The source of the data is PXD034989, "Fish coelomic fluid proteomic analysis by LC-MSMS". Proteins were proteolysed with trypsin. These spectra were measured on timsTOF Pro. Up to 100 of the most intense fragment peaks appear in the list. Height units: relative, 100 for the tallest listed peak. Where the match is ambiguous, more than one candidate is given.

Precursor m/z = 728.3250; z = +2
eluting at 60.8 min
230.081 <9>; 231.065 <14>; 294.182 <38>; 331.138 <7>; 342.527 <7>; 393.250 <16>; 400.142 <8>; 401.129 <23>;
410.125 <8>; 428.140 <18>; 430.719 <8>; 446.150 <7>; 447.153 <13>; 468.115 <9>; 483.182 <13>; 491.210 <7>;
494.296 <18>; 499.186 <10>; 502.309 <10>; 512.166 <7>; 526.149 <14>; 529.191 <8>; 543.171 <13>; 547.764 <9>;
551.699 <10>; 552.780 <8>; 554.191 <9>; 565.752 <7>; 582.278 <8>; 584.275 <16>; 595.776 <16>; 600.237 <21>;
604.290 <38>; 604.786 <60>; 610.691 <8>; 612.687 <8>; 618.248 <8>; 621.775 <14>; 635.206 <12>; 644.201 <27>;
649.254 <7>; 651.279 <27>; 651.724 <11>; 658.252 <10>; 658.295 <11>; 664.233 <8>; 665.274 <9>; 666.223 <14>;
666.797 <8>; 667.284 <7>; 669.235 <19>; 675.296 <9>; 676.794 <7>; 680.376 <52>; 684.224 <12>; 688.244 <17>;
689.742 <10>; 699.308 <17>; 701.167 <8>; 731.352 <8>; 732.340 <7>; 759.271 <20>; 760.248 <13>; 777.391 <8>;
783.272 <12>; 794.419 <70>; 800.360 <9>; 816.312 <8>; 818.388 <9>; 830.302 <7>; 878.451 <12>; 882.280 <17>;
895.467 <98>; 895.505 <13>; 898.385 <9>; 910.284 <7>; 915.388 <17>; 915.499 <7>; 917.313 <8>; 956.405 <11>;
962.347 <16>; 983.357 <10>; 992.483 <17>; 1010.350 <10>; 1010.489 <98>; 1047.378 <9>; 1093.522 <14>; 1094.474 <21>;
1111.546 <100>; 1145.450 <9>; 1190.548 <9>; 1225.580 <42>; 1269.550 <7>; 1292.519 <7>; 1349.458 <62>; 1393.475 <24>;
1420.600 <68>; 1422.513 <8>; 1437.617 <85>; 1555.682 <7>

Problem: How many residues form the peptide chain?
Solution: 12 amino acid residues.

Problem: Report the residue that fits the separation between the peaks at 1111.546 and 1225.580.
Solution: It works out to 114.034, which fits asparagine (N) (residue mass 114.043).

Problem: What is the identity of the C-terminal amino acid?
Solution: K (lysine).

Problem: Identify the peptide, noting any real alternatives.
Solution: DDNTDTNWTVFK
Conf.: 0.99
Competing matches: none in contention

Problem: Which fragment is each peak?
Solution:
- 1111.546: y9
- 1010.489: y8
- 895.467: y7
- 794.419: y6
- 604.786: y10-NH3++
- 680.376: y5
- 1225.580: y10
- 604.290: y10-H2O++
- 294.182: y2
- 428.140: b4-H2O
- 494.296: y4
- 992.483: y8-H2O
- 393.250: y3
- 962.347: b8
- 1093.522: y9-H2O
- 231.065: b2
- 543.171: b5-H2O
- 878.451: y7-NH3
- 547.764: y9-NH3++
- 1145.450: b10-NH3
- 777.391: y6-NH3
- 1292.519: b11-NH3
- 446.150: b4

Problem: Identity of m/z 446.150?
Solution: Ion: b4. m/z: 446.150. Corresponds to the first 4 residues (DDNT), charge 1+.